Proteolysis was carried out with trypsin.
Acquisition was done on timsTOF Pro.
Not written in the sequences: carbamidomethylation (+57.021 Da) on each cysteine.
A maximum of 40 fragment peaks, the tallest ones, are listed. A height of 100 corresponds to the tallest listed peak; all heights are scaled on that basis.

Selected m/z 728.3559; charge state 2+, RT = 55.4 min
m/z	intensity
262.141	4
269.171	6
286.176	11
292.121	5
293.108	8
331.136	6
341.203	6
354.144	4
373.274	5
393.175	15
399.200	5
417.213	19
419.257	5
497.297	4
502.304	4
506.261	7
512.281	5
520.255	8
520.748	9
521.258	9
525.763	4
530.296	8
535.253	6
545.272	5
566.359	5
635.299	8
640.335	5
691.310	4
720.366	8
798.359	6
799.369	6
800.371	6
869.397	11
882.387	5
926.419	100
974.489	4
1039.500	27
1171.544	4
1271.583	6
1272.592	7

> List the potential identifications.
ALTMIGAYEIMDK
Estimated probability: 0.99

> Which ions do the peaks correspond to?
926.419 → y8
1039.500 → y9
417.213 → b4
393.175 → y3
286.176 → b3
869.397 → y7
293.108 → int. YE
530.296 → b5
520.255 → y9^2
635.299 → y5
1272.592 → y11 iso1
506.261 → y4
1271.583 → y11
798.359 → y6
512.281 → b5-H2O
399.200 → b4-H2O
640.335 → b7-H2O
262.141 → y2
502.304 → a5

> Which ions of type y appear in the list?
y2, y3, y4, y5, y6, y7, y8, y9 and y11.

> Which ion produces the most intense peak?
That's y8 at m/z 926.419, in other words the last 8 residues (GAYEIMDK), charge 1+.

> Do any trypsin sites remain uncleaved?
No missed sites.

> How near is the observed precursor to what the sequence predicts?
Using the theoretical m/z of 728.3647, one obtains an error of -12.1 ppm.